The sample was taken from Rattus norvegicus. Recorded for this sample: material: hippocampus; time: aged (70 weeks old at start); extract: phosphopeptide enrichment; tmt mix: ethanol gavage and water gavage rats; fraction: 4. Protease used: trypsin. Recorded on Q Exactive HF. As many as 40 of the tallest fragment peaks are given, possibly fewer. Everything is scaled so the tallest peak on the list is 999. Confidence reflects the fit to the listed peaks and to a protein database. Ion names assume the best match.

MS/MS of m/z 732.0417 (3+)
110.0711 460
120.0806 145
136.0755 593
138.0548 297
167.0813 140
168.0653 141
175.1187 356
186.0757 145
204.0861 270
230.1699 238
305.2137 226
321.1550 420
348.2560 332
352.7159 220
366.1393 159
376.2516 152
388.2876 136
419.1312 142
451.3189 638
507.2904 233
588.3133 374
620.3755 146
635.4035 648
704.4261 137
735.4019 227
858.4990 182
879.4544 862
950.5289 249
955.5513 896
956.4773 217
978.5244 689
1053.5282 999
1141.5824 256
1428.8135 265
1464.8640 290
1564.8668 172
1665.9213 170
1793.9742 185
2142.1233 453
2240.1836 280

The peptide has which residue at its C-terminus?
K, lysine.

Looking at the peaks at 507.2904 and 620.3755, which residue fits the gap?
Between the peaks lies a gap of 113.0851, matching leucine or isoleucine (L/I), for which the residue mass is 113.0841.

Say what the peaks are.
136.08 (Y immonium) | 305.21 (tag ion) | 348.26 (a1) | 352.72 (y4-H3PO4^2) | 376.25 (b1) | 419.13 (internal PPGS(ph)) | 451.32 (y1) | 507.29 (b2) | 620.38 (b3) | 635.40 (y3) | 704.43 (y4-H3PO4) | 735.40 (b4) | 858.50 (y6-H3PO4) | 879.45 (b6) | 950.53 (a7) | 955.55 (y7-H3PO4) | 956.48 (y6) | 978.52 (b7) | 1053.53 (y7) | 1141.58 (b8)

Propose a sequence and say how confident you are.
(tmtpro)-AMLDSGVYPPGS(ph)PSK(tmtpro) 0.99

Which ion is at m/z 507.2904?
What appears at m/z 507.2904 is b2, namely the first 2 residues (AM), charge 1+.

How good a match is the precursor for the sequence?
The expected m/z is 732.0419, making the error -0.2 ppm.